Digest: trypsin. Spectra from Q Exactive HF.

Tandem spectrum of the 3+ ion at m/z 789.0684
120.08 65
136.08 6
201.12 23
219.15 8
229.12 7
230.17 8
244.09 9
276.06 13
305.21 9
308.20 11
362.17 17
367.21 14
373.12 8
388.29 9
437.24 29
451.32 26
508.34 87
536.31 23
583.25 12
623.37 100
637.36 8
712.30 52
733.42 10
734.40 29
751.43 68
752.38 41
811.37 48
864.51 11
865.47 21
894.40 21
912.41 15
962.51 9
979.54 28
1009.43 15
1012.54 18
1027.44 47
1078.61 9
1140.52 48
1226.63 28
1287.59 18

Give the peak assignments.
[(120.08, "immonium F"), (201.12, "int(VT)"), (229.12, "int(EV)"), (244.09, "int(QD)"), (276.06, "b2"), (305.21, "whole tag"), (308.20, "int(PPL)"), (362.17, "int(FVD)"), (367.21, "y4-H2O++"), (373.12, "b3"), (437.24, "int(PPLE)"), (451.32, "y1"), (508.34, "y2"), (536.31, "int(PPLEV)"), (583.25, "b5"), (623.37, "y3"), (637.36, "int(PPLEVT)"), (712.30, "b6"), (733.42, "y4-H2O"), (734.40, "y4-NH3"), (751.43, "y4"), (811.37, "b7"), (864.51, "y5"), (894.40, "b8-H2O"), (912.41, "b8"), (962.51, "y6-NH3"), (979.54, "y6"), (1009.43, "b9-H2O"), (1027.44, "b9"), (1078.61, "y7"), (1140.52, "b10"), (1287.59, "b11")]

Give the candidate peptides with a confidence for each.
C(cam)DPPLEVTDLFVDIQDGK(tmtpro) [99%]

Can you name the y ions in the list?
y1, y2, y3, y4, y5, y6 and y7.

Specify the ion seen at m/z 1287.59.
The signal at m/z 1287.59 is annotated b11: the first 11 residues (CDPPLEVTDLF), charge 1+.

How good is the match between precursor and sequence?
Against the calculated m/z of 789.0687, the error is -0.4 ppm.

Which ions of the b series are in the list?
b2, b3, b5, b6, b7, b8, b9, b10 and b11.